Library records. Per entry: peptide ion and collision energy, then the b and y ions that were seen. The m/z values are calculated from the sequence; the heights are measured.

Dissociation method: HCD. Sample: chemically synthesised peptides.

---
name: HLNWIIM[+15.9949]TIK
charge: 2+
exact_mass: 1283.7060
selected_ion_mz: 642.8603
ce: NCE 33
m_z: [147.113,251.150,260.197,332.682,361.245,365.193,389.224,462.742,508.280,551.273,621.364,664.357,734.448,777.441,920.527,924.476,1025.524,1034.570,1147.654]
ab: [341,1000,117,35,108,75,71,62,126,125,112,224,80,202,127,64,54,337,106]
ion: ["y1","b2","y2","b5++","y3","b3","b6++","b7++","y4","b4","y5","b5","y6","b6","y7","b7","b8","y8","y9"]

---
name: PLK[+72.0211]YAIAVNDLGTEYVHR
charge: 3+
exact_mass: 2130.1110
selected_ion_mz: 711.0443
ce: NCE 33
m_z: [175.119,211.144,312.178,323.184,379.726,402.704,411.260,415.245,431.214,464.779,487.756,545.270,574.310,574.324,579.314,602.291,645.361,687.344,703.352,758.445,804.400,829.482,861.421,910.477,928.550,974.505,1017.536,1042.593,1089.532,1157.620,1203.575,1302.644,1373.681,1486.765,1557.802,1557.816]
ab: [211,61,154,13,28,29,340,69,45,15,41,17,305,305,43,29,436,13,158,345,163,418,1000,10,83,250,21,11,182,84,286,69,76,16,12,12]
ion: ["y1","b2","y2","b5++","b6++","y6++","b3","b7++","y7++","b8++","y8++","y9++","y4","b4","b10++","y10++","b5","y12++","y5","b6","y6","b7","y7","b16++","b8","y8","y17++","b9","y9","b10","y10","y11","y12","y13","y14","b14"]

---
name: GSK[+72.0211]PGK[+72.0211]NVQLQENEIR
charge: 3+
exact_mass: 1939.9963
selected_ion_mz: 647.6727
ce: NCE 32
m_z: [145.061,173.092,175.119,209.126,266.148,288.203,345.177,394.698,417.246,442.230,451.241,456.743,520.772,531.289,564.804,577.314,660.331,699.367,750.394,788.390,798.921,813.410,901.474,912.479,1029.532,1040.537,1128.601,1242.644,1499.781]
ab: [100,289,1000,19,126,308,269,35,141,26,20,31,120,303,73,12,271,57,30,629,251,86,563,18,404,59,11,86,31]
ion: ["b2","b3++","y1","y3++","y4++","y2","b3","y6++","y3","b4","y7++","b8++","b9++","y4","y9++","b10++","y5","b6","y12++","y6","y13++","b7","y7","b8","y8","b9","y9","y10","y12"]

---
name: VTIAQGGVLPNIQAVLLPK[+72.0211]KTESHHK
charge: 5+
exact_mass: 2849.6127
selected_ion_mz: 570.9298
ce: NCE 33
m_z: [147.113,201.123,284.172,314.207,426.238,570.325,582.312,627.346,638.854,671.381,695.396,709.076,726.414,738.353,744.930,780.449,844.478,866.448,1006.568,1163.617,1276.701]
ab: [266,248,106,119,98,391,1000,196,254,325,153,101,115,111,122,428,279,123,140,354,103]
ion: ["y1","b2","y2","b3","y10+++","b6","y9++","b7","y10++","y17+++","y11++","y18+++","b8","y6","y12++","y13++","y14++","y7","y17++","y9","y10"]

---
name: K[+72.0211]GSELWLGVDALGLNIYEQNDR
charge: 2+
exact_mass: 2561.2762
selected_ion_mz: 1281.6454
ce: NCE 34
m_z: [175.119,258.145,290.146,345.177,404.189,474.219,532.247,587.304,661.290,773.383,824.353,886.467,937.437,943.488,1042.557,1051.480,1157.584,1164.564,1221.586,1228.621,1334.670,1405.707,1520.734,1619.802,1676.824,1789.908,1975.987]
ab: [449,322,78,305,135,250,309,191,240,200,429,210,138,77,70,431,28,151,862,39,309,652,580,171,1000,398,178]
ion: ["y1","b2","y2","b3","y3","b4","y4","b5","y5","b6","y6","b7","y7","b8","b9","y8","b10","y9","y10","b11","y11","y12","y13","y14","y15","y16","y17"]

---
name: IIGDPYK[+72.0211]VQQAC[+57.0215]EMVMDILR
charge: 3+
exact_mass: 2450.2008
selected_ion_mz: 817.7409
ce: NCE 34
m_z: [175.119,227.175,284.197,288.203,399.224,401.287,430.232,479.766,496.277,516.314,607.824,643.343,647.354,659.340,746.423,859.456,877.463,958.524,1006.506,1086.583,1214.642,1285.679]
ab: [394,342,49,274,180,592,121,53,35,457,76,68,1000,128,813,497,914,343,656,160,81,104]
ion: ["y1","b2","b3","y2","b4","y3","b7++","b8++","b5","y4","b10++","b11++","y5","b6","y6","b7","y7","b8","y8","b9","b10","b11"]

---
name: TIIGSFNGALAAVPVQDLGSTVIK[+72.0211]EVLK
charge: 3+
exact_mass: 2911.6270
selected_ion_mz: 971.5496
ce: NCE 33
m_z: [147.113,215.139,260.197,359.265,385.245,688.424,801.508,861.446,974.531,1088.656,1145.678,1258.762,1373.789,1697.968]
ab: [1000,319,75,73,96,184,100,120,83,117,316,99,132,180]
ion: ["y1","b2","y2","y3","b4","y5","y6","b9","b10","y9","y10","y11","y12","y15"]

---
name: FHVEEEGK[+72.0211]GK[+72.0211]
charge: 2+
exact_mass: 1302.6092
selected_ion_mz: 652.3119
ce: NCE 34
m_z: [110.071,276.155,285.135,384.203,513.246,578.778,642.288,662.336,791.378,920.421,1019.489,1156.548]
ab: [192,144,1000,257,31,418,36,127,105,397,670,17]
ion: ["imm(H)","y2","b2","b3","b4","y9++","b5","y5","y6","y7","y8","y9"]

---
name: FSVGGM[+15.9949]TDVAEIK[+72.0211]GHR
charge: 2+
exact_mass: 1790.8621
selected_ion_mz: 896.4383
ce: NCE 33
m_z: [175.119,235.108,312.178,369.199,391.198,448.219,491.277,569.315,599.315,672.832,682.399,701.343,729.854,779.388,811.442,822.904,882.479,981.548,1096.575,1197.622,1344.658,1401.679,1458.701]
ab: [323,193,81,353,21,24,21,356,31,35,379,52,115,41,367,27,1000,459,381,731,44,49,148]
ion: ["y1","b2","y2","y3","b4","b5","y8++","y4","y10++","y11++","y5","y12++","y13++","y14++","y6","y15++","y7","y8","y9","y10","y11","y12","y13"]

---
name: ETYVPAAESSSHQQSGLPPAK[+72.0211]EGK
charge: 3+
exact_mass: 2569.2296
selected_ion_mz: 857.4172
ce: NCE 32
m_z: [147.113,204.134,231.098,267.150,333.177,394.161,399.721,456.263,493.229,630.281,701.383,758.339,798.436,811.910,861.399,948.431,955.466,968.541,990.985,1039.511,1055.573,1089.045,1170.577,1183.632,1311.690,1515.671,1622.813,1838.888]
ab: [52,62,172,7,44,405,41,120,143,81,62,26,772,41,15,19,11,81,155,1000,102,27,21,47,29,11,37,8]
ion: ["y1","y2","b2","y4++","y3","b3","y7++","y8++","b4","b12++","y6","b14++","y7","y15++","b8","b9","y18++","y9","y19++","y20++","y10","y21++","y22++","y11","y12","b14","y15","y17"]

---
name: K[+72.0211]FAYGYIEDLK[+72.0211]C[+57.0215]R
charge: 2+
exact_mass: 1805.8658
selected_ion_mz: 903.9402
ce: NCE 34
m_z: [175.119,348.192,419.229,580.269,1225.588]
ab: [517,535,1000,44,245]
ion: ["y1","b2","b3","b9++","y9"]

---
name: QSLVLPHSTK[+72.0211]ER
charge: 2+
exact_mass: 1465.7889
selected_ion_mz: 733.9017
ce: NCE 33
m_z: [175.119,216.098,304.162,329.182,415.212,428.250,463.738,520.280,541.334,569.814,605.325,626.356,692.357,829.416,926.469,1039.553,1138.621,1251.706,1338.738]
ab: [52,91,7,179,72,100,123,25,13,6,31,18,87,67,1000,249,120,45,16]
ion: ["y1","b2","y2","b3","y6++","b4","y7++","y8++","b5","y9++","y4","y10++","y5","y6","y7","y8","y9","y10","y11"]